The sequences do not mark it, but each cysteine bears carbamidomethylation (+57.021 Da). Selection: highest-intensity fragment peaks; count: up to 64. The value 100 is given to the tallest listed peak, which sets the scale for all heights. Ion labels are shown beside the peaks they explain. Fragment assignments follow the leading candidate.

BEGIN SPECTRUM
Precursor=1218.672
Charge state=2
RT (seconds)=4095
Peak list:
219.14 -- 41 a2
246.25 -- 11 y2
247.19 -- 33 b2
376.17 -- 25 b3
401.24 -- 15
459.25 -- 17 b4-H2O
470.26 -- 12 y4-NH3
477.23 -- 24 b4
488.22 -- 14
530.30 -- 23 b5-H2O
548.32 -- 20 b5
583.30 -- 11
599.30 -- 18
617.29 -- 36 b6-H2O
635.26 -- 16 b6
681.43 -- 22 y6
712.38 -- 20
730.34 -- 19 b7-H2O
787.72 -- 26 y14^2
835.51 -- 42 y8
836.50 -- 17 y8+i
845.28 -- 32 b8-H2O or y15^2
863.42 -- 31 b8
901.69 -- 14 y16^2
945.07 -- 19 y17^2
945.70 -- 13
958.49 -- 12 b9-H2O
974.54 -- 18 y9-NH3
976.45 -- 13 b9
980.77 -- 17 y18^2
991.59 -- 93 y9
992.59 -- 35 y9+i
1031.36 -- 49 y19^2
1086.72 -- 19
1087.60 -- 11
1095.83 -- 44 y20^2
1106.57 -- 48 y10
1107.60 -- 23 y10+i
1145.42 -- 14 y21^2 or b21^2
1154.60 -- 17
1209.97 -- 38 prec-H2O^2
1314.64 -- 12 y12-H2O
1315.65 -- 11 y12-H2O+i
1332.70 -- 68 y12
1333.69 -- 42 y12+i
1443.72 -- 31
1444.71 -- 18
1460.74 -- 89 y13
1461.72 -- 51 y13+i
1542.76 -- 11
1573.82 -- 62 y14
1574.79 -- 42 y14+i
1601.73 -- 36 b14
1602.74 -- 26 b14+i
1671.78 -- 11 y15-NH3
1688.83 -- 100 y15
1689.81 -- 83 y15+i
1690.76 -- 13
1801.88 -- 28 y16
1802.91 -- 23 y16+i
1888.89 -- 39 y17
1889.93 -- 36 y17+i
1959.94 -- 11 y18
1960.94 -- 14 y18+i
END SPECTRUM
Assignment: FVETASIDIQIIDRPGPPQIVK (0.99)
Modified residues: none
Formula: C111H182N28O33
Monoisotopic mass: 2435.3424 Da
Explained intensity: 89%
Protein: Myosin-binding protein C, slow-type (MYBPC1, Q00872)
Protein positions: 918-939
Precursor neutral mass: 2435.329 Da
Order not fixed by the main ion series: F1-V2, P15-G16, P17-I20, V21-K22

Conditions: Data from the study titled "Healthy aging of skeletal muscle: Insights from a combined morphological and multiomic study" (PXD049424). Organism of origin: Homo sapiens. Recorded for this sample: material: skeletal muscle biopsy; clinical group: healthy (no neuromuscular disorder); extract: whole tissue protein lysate, tryptic digest. The enzyme used for digestion was trypsin. MS2 spectra: HCD, acquired on Orbitrap Fusion Lumos. MS2 resolution: low (0.5 m/z tolerance).